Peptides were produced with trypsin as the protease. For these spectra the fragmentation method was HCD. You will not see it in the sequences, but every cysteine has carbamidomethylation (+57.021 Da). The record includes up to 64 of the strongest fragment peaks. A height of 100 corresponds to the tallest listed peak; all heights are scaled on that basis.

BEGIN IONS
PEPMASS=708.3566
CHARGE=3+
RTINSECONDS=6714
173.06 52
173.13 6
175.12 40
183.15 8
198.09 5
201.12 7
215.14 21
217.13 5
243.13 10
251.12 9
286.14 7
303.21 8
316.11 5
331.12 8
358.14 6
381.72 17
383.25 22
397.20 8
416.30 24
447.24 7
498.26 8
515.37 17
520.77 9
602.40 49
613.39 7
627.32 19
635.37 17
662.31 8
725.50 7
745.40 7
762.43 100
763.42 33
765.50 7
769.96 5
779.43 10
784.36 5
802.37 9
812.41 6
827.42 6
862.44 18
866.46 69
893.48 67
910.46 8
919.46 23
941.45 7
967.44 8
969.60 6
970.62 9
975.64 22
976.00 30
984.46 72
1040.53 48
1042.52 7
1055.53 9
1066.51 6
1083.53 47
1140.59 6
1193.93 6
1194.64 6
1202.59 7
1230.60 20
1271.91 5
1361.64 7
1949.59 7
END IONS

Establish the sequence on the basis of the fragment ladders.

The neutral mass calculated from the precursor m/z 708.3566 and charge 3+ is 2122.048 Da.

The y ions, taken from the C-terminus, build up from water plus a proton (19.018):
y1 175.12: +156.10 = R
y2 303.21: +128.09 = K
y3 416.30: +113.09 = L/I
y4 515.37: +99.07 = V
y5 602.40: +87.03 = S
y6 762.43: +160.03 = C(+57.02)
y7 893.48: +131.05 = M
y8 1040.53: +147.05 = F
From the final y ion to the full peptide (MH+): 1082.53 = an open gap

We read the b series from the N-terminus, starting from a proton (1.007):
b 173.06: +172.05 = maybe D + G; order not shown
b 286.14: +113.08 = L/I
b 627.32: +341.18 = an open gap
b 984.46: +357.14 = an open gap
b 1083.53: +99.07 = V
b 1230.60: +147.07 = F
b 1361.64: +131.04 = M

Together the steps give (172.05 Da)L(341.18 Da)(357.14 Da)VFMCSVLKR, with each open stretch written as its mass. L stands for leucine or isoleucine, which have the same mass.

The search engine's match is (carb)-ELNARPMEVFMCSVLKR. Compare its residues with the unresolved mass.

172.05 = (carb)-E (calculated 172.048)
341.18 = NAR (calculated 341.181)
357.14 = PME (calculated 357.136)
Peptide mass: 2122.049 Da (calculated).

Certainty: confident
What each peak is: 173.06 -> b1; 175.12 -> y1; 286.14 -> b2; 303.21 -> y2; 358.14 -> int(PME); 381.72 -> y6(2+); 416.30 -> y3; 447.24 -> y7(2+); 515.37 -> y4; 520.77 -> y8(2+); 602.40 -> y5; 627.32 -> b5; 745.40 -> y6-17; 762.43 -> y6; 862.44 -> y14(2+); 893.48 -> y7; 910.46 -> y15-18(2+); 919.46 -> y15(2+); 967.44 -> b8-17; 976.00 -> y16(2+); 984.46 -> b8; 1040.53 -> y8; 1055.53 -> a9; 1066.51 -> b9-17; 1083.53 -> b9; 1202.59 -> a10; 1230.60 -> b10; 1361.64 -> b11